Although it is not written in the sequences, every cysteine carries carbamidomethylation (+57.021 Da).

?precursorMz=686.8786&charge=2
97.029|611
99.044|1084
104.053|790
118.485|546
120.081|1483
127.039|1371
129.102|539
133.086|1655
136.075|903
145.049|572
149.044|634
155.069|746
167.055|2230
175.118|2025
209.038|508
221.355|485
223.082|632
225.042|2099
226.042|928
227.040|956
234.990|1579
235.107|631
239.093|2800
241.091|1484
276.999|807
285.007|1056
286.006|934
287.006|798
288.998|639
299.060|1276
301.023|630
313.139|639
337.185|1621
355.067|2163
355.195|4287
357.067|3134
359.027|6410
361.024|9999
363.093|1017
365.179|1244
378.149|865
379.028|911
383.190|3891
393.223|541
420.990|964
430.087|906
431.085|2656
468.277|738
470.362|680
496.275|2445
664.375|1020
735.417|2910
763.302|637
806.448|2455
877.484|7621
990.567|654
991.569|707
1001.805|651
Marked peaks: 877.484 y9, 355.195 a4, 383.190 b4, 735.417 y7, 806.448 y8, 496.275 b5, 175.118 y1, 120.081 immonium F, 365.179 b4-H2O, 664.375 y6, 468.277 a5, 991.569 y10 iso1, 990.567 y10, 393.223 y3
Proposed sequence: [-17.0265]-QASLIAAAASLFAR (99%)
Mods: cyclisation to pyroglutamate on the N-terminus; Backbone bonds with an ion: 7 of 13; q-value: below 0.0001; Protein's organism: Nitrospira moscoviensis; Observed mass: 1371.743 Da

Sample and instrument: The sample was sourced from Nitrospira moscoviensis. Sample details: run type: fraction series; strain: M-1; genome: NZ_CP011801.1; material: cells; medium: NOB mineral salts medium with nitrite; setting: membrane bioreactor, steady state; extract: soluble protein fraction, high pH reversed-phase fractionated; fraction: high pH fraction 8. The protease used was trypsin. Mass spectrometer used: Q Exactive.